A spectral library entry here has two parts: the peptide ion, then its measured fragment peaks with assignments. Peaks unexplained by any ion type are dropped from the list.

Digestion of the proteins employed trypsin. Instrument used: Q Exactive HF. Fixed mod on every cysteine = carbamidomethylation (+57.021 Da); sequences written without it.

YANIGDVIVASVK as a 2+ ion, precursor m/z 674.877
- 129.102 <125> <y1-H2O>
- 130.086 <66> <y1-NH3>
- 136.075 <999> <immonium Y>
- 147.113 <129> <y1>
- 171.112 <109> <int. IG>
- 186.087 <79> <int. AN>
- 200.139 <390> <int. NI-CO>
- 207.112 <453> <a2>
- 228.134 <86> <int. NI>
- 235.107 <400> <b2>
- 272.123 <101> <int. GDV>
- 333.213 <113> <y3>
- 349.150 <558> <b3>
- 385.208 <89> <int. IGDV>
- 404.250 <189> <y4>
- 503.318 <160> <y5>
- 616.401 <134> <y6>
- 715.471 <110> <y7>
- 830.500 <88> <y8>
- 887.517 <674> <y9>
- 1000.605 <111> <y10>
- 1114.637 <105> <y11>
Est. probability: 99%

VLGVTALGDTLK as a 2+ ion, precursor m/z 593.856
- 84.081 <174> <immonium K-NH3>
- 86.097 <999> <immonium L/I>
- 129.102 <237> <y1-H2O>
- 130.086 <59> <y1-NH3>
- 147.112 <158> <y1>
- 157.097 <46> <int. GV>
- 173.128 <79> <int. VT-CO>
- 185.164 <312> <a2>
- 197.128 <51> <int. TL-H2O>
- 201.123 <135> <int. VT>
- 213.159 <121> <b2>
- 215.138 <63> <int. TL>
- 258.141 <93> <int. GVT>
- 270.180 <113> <b3>
- 533.289 <67> <y5>
- 646.372 <57> <y6>
- 818.462 <135> <y8>
- 974.544 <142> <y10>
Est. probability: 99%

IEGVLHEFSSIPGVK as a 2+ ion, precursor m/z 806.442
- 120.081 <505> <immonium F>
- 129.102 <504> <y1-H2O>
- 130.086 <206> <y1-NH3>
- 147.113 <336> <y1>
- 155.081 <172> <int. PG>
- 183.149 <315> <int. IP-CO>
- 201.123 <169> <int. SI>
- 211.144 <188> <int. IP>
- 215.139 <219> <a2>
- 243.133 <97> <b2>
- 254.149 <211> <int. PGV>
- 300.155 <248> <b3>
- 399.225 <148> <b4>
- 400.255 <999> <y4>
- 778.402 <93> <b7>
- 834.460 <164> <y8>
- 1081.515 <98> <b10-H2O>
- 1100.569 <345> <y10>
- 1194.599 <249> <b11-H2O>
Est. probability: 99%

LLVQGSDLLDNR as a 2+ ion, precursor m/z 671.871
- 101.071 <130> <immonium Q>
- 175.119 <224> <y1>
- 185.165 <913> <int. LV-CO>
- 199.180 <708> <a2>
- 213.159 <390> <int. LV>
- 227.175 <999> <b2>
- 228.134 <411> <int. VQ>
- 289.161 <485> <y2>
- 404.189 <113> <y3>
- 500.243 <160> <y4-NH3>
- 517.275 <131> <y4>
- 630.357 <204> <y5>
- 745.380 <109> <y6>
- 832.413 <160> <y7>
- 889.436 <794> <y8>
- 1000.474 <320> <y9-NH3>
- 1017.488 <280> <y9>
- 1116.564 <335> <y10>
Est. probability: 99%